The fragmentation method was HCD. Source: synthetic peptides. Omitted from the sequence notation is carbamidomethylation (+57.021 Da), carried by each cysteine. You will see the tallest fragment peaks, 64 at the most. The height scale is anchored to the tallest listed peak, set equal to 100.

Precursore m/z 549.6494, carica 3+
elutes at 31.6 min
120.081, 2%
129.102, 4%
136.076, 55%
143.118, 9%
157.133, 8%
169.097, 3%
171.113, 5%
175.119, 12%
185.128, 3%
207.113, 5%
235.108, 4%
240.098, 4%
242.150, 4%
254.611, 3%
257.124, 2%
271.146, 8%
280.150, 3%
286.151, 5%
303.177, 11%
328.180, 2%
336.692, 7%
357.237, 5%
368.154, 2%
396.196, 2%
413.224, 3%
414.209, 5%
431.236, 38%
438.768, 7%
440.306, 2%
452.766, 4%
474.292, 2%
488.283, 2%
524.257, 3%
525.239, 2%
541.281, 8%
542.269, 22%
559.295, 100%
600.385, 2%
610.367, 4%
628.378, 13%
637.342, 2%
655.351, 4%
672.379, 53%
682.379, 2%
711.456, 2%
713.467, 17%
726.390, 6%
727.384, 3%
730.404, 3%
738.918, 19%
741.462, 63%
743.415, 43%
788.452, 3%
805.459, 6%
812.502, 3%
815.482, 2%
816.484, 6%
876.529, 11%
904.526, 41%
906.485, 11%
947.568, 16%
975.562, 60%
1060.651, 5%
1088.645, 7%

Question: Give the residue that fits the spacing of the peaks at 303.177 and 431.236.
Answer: Taking the difference yields 128.059, in agreement with glutamine (Q), residue mass 128.059.

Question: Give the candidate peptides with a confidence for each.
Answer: AVLRTSLYAIQQQR
Match confidence: 0.99
Lower-ranked matches: none

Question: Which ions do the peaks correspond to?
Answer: 175.12 = y1 +R, 303.18 = y2 +Q, 431.24 = y3 +Q, 559.30 = y4 +Q, 280.15 = y4^2, 672.38 = y5 +I, 336.69 = y5^2, 743.42 = y6 +A, 906.49 = y7 +Y, 682.38 = y11^2, 738.92 = y12^2 +L, 788.45 = y13^2 +V, 171.11 = b2 +AV, 628.38 = b6, 741.46 = b7 +L, 904.53 = b8 +Y, 452.77 = b8^2, 975.56 = b9 +A, 488.28 = b9^2, 1088.65 = b10 +I, 286.15 = y2-NH3, 413.22 = y3-H2O, 414.21 = y3-NH3, 541.28 = y4-H2O, 542.27 = y4-NH3, 655.35 = y5-NH3, 328.18 = y5-NH3^2, 726.39 = y6-NH3, 730.40 = y12-NH3^2, 610.37 = b6-H2O, 143.12 = a2, 600.39 = a6, 713.47 = a7, 876.53 = a8, 947.57 = a9, 1060.65 = a10, 157.13 = int. AI-CO, 185.13 = int. AI, 207.11 = int. YA-CO, 235.11 = int. YA, 242.15 = int. IQ, 257.12 = int. QQ, 136.08 = immonium Y

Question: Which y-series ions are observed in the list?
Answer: y1, y2, y3, y4, y5, y6, y7, y11, y12 and y13.